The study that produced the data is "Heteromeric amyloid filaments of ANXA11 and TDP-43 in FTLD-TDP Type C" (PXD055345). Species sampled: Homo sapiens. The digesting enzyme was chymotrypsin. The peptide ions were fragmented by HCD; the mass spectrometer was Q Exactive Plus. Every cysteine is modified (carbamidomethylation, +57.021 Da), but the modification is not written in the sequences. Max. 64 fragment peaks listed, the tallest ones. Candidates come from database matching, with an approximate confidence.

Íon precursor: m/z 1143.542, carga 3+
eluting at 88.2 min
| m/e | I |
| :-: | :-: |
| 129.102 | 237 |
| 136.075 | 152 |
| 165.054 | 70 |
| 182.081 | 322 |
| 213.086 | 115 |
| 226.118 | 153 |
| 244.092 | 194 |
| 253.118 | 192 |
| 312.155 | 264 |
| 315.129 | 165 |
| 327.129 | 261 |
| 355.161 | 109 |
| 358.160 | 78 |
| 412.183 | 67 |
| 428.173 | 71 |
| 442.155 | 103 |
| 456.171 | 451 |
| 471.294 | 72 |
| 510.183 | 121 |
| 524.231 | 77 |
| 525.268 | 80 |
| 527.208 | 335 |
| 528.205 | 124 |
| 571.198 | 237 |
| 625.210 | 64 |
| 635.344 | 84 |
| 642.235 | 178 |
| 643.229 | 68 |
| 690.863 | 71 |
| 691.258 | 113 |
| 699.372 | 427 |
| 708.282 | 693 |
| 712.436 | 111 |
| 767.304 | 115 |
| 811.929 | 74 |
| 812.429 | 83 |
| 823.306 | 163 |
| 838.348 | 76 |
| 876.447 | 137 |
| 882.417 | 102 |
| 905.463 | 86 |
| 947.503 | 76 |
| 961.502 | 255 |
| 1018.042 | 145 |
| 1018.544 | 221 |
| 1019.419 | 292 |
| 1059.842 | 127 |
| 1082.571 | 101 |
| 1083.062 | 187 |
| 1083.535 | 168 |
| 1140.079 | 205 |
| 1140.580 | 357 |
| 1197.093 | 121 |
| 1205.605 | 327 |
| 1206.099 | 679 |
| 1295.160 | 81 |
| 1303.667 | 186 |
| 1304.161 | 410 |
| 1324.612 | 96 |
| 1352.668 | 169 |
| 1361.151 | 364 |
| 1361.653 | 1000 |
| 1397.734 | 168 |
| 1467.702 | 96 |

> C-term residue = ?
Tyrosine [Y].

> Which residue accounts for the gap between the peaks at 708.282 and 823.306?
Measured gap 115.024 versus residue mass 115.027: a match to aspartate (D).

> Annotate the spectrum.
708.282 = y6, 1206.099 = b22++ 13C, 456.171 = internal PDNE, 699.372 = b13++, 1304.161 = b24++ 13C, 1140.580 = b21++ 13C, 527.208 = internal PDNEA, 1205.605 = b22++, 182.081 = y1, 1019.419 = y9, 312.155 = internal PVD, 327.129 = internal PDN, 961.502 = b18++, 1018.544 = b19++ 13C, 1140.079 = b21++, 244.092 = internal DQ, 253.118 = y2, 1303.667 = b24++, 1352.668 = b25-NH3++, 1397.734 = b13, 315.129 = internal QEG, 823.306 = y7, 226.118 = internal PQ, 136.075 = immonium Y, 1018.042 = b19++, 876.447 = b16++, 1197.093 = b22-NH3++, 213.086 = internal DP, 691.258 = y6-NH3, 712.436 = b6, 355.161 = internal PQE, 442.155 = internal DPDN, 1082.571 = b20++, 635.344 = b11++, 812.429 = b15++ 13C, 1295.160 = b24-NH3++, 525.268 = internal PQEGI, 358.160 = internal LED, 524.231 = internal PVDPD, 811.929 = b15++, 471.294 = b4, 690.863 = b13-NH3++, 412.183 = internal PQEG

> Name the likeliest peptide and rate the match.
- VKKDQLGKNEEGAPQEGILEDMPVDPDNEAY - near certain

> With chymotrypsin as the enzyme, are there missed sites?
Yes, 2: after L6 and L19.